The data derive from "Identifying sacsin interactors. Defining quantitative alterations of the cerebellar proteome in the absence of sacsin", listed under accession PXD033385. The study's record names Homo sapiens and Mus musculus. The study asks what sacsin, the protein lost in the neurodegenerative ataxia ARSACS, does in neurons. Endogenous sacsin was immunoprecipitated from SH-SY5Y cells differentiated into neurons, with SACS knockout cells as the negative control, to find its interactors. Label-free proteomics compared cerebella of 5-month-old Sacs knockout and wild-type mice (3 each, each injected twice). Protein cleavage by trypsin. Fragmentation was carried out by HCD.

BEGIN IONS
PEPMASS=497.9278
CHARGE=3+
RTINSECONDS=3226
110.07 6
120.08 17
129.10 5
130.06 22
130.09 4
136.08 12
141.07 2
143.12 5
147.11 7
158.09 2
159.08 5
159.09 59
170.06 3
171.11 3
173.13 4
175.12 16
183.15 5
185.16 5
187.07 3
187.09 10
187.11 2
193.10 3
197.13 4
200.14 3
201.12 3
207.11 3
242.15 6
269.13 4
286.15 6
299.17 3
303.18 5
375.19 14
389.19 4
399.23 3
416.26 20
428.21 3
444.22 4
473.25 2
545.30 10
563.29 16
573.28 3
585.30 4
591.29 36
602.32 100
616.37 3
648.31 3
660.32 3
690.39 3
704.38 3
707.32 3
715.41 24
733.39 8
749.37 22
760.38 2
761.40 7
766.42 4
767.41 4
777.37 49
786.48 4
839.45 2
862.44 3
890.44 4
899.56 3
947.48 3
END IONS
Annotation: {"175.12": "y(1) +R", "303.18": "y(2) +Q", "416.26": "y(3) +L", "545.30": "y(4) +E", "602.32": "y(5) +G", "715.41": "y(6) +L", "286.15": "b(2) +ER", "444.22": "b(4) +AS", "591.29": "b(5) +F", "777.37": "b(6) +W", "389.19": "b(6)++", "890.44": "b(7) +L", "947.48": "b(8) +G", "158.09": "y(1)-NH3", "399.23": "y(3)-NH3", "585.30": "y(5)-NH3", "269.13": "b(2)-NH3", "573.28": "b(5)-H2O", "563.29": "a(5)", "749.37": "a(6)", "141.07": "int. AS-H2O", "143.12": "int. LG-CO", "159.08": "int. AS", "171.11": "int. LG", "242.15": "int. LQ", "428.21": "int. GELQ", "120.08": "F immonium", "159.09": "W immonium"}
Match: ERASFWLGELQR [firm]
Chemical formula: C67H102N20O19 | Theoretical neutral mass: 1490.7630 Da | Error: -1.0 ppm | Precursor neutral mass: 1490.762 Da | Residues whose order the peaks leave open: E1-R2, A3-S4